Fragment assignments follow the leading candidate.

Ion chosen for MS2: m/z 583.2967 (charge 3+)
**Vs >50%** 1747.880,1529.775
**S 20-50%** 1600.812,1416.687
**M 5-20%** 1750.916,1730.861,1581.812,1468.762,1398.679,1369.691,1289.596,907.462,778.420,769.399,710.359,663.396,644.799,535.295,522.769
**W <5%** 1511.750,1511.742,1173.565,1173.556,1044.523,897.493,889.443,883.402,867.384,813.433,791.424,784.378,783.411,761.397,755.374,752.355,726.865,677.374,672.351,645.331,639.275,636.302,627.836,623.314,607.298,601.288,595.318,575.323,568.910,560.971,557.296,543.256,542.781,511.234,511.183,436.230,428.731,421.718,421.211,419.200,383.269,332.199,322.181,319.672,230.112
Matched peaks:
332.199: b3
419.200: y3-17
421.211: b7(2+)
436.230: y3
511.183: internal-DEHE
522.769: y8(2+)
535.295: y4
543.256: b9(2+)
575.323: b5
607.298: b10(2+)
644.799: y10(2+)
663.396: y5
761.397: y6-17
778.420: y6
889.443: y7-18
907.462: y7
1044.523: y8
1173.565: y9
1398.679: y11-18
1416.687: y11
1511.750: y12-18
1529.775: y12
1600.812: y13
1747.880: precursor
Sequence: FALKDEHEDKVNFR, probability 99%
Modifications: none
Explained intensity: 68%
Bond coverage: 11 of 13
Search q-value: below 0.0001
Neutral mass: 1746.868 Da

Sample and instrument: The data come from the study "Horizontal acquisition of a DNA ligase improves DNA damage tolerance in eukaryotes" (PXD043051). Source species: Adineta vaga. The sample: material: whole animal soluble protein extract. Proteolysis: trypsin. These spectra were measured on timsTOF Pro.